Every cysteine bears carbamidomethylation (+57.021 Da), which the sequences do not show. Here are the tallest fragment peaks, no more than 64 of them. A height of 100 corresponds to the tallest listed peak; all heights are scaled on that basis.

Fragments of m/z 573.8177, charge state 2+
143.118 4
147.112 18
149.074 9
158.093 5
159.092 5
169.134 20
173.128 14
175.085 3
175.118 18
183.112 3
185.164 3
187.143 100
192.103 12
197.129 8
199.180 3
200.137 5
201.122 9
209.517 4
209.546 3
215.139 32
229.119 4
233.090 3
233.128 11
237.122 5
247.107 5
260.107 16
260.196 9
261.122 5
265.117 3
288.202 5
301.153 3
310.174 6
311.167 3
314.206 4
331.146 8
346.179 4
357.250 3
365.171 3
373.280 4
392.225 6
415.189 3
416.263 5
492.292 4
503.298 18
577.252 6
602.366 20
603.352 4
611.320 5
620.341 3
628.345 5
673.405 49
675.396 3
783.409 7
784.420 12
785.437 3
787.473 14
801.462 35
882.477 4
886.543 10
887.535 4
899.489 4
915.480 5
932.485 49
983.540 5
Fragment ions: [(158.09, "y1-17"), (175.12, "y1"), (187.14, "a2"), (197.13, "b2-18"), (215.14, "b2"), (260.11, "int MQ"), (288.20, "y2"), (331.15, "int MQA"), (346.18, "b3"), (392.23, "y7-18(2+)"), (416.26, "y3"), (503.30, "y4"), (602.37, "y5"), (673.41, "y6"), (784.42, "y7-17"), (801.46, "y7"), (915.48, "y8-17"), (932.49, "y8")]
Interpretation: TIMQAVSQIR (very strong, 99%)
Mods: none
Precursor error: -1.6 ppm
Backbone bonds with an ion: 8 of 9
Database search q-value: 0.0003
Taxon: Homo sapiens
Residues the ladder does not order: T1-I2

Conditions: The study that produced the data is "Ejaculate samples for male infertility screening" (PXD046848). Organism: Homo sapiens. Sample conditions: material: spermatozoa; clinical group: healthy normozoospermic fertile. Proteins were subjected to digestion with trypsin. Acquisition was done on Q Exactive HF.